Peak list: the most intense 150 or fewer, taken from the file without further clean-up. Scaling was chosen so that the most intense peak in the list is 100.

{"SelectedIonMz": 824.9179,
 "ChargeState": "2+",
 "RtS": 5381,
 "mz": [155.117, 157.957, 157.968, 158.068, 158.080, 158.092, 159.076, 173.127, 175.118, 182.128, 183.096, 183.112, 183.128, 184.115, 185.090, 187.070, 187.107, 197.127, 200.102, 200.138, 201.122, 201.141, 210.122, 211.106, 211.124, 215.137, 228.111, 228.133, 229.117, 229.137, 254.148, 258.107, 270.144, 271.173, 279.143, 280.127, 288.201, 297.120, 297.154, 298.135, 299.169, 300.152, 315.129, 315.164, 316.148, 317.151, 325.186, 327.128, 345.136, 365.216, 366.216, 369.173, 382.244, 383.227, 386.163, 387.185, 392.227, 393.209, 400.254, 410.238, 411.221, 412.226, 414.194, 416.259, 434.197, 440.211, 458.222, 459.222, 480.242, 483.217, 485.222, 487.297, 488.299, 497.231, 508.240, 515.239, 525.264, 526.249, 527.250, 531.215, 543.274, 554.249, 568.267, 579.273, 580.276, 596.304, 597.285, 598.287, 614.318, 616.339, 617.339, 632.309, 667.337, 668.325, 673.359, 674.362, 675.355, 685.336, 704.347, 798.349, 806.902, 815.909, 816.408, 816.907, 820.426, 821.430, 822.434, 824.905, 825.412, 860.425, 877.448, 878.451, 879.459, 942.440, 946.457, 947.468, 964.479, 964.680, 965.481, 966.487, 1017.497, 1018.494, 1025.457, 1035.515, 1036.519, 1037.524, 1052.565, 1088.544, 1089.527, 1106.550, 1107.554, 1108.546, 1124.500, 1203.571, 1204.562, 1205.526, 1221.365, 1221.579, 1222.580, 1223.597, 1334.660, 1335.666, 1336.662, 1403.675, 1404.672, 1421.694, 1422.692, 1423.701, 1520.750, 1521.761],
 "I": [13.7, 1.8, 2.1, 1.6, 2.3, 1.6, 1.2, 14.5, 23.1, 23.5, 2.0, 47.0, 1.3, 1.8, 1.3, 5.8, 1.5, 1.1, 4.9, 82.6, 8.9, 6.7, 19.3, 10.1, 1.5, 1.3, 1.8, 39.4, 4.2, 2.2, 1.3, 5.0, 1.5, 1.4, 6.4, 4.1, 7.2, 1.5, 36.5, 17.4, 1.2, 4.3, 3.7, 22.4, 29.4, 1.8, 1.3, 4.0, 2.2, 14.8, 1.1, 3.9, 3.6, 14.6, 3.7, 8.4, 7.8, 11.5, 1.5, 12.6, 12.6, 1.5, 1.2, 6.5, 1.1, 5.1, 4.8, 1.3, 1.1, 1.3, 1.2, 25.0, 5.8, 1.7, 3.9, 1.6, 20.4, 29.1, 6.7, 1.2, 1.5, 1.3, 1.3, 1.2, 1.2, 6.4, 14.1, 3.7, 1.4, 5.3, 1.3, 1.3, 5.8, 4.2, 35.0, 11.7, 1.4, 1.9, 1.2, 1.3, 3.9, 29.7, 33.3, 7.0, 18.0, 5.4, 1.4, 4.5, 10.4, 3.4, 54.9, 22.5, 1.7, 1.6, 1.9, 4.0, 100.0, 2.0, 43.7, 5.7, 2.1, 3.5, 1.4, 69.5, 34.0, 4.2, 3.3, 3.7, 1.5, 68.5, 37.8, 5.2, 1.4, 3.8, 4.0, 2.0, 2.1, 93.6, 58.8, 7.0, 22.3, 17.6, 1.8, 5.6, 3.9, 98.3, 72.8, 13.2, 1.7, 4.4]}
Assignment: QVSIDAASGFGEAQIR [confident, 99%]
Elemental formula: C70H113N21O25
Calculated monoisotopic mass: 1647.8216 Da
Share of listed intensity explained: 87%
Bonds covered: 15 of 15
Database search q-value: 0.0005
Peaks accounted for:
y1	175.12
y2	288.20
y3	416.26
y4	487.30
y5	616.34
y6	673.36
y7	820.43
y8	877.45
y9	964.48
y10	1035.52
y11	1106.55
y12	1221.58
y13	1334.66
y14	1421.69
y15	1520.75
b2	228.13
b3	315.16
b5	543.27
y1-NH3	158.09
y2-NH3	271.17
y8-NH3	860.43
y10-H2O	1017.50
y10-NH3	1018.49
y11-H2O	1088.54
y11-NH3	1089.53
y12-H2O	1203.57
y12-NH3	1204.56
y14-H2O	1403.68
b2-H2O	210.12
b2-NH3	211.11
b3-H2O	297.15
b3-NH3	298.14
b4-H2O	410.24
b4-NH3	411.22
b5-H2O	525.26
b5-NH3	526.25
b6-H2O	596.30
b6-NH3	597.29
b7-H2O	667.34
b7-NH3	668.33
a2	200.14
precursor-H2O²⁺	815.91
precursor-NH3²⁺	816.41
AS internal	159.08
SI-CO internal	173.13
SI-H2O internal	183.11
DA internal	187.07
VS internal	187.11
AQ internal	200.10
SI internal	201.12
ID internal	229.12
DAA internal	258.11
IDA internal	300.15
SID internal	316.15
DAAS internal	345.14
GEAQ internal	386.16
SIDA internal	387.19
SI-H2O internal+i	184.12
a2+i	201.14
b2-H2O+i	211.12
b2+i	229.14
SID internal+i	317.15
b4-NH3+i	412.23
y4+i	488.30
b5-NH3+i	527.25
b6-NH3+i	598.29
y5+i	617.34
y6+i	674.36
precursor-NH3²⁺+i	816.91
y7+i	821.43
y7+2i	822.43
y8+i	878.45
y8+2i	879.46
y9+i	965.48
y9+2i	966.49
y10+i	1036.52
y10+2i	1037.52
y11+i	1107.55
y12+i	1222.58
y13+i	1335.67
y13+2i	1336.66
y14-H2O+i	1404.67
y14+i	1422.69
y14+2i	1423.70

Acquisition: Proteolysis: trypsin. Instrument: Q Exactive; fragmentation: HCD.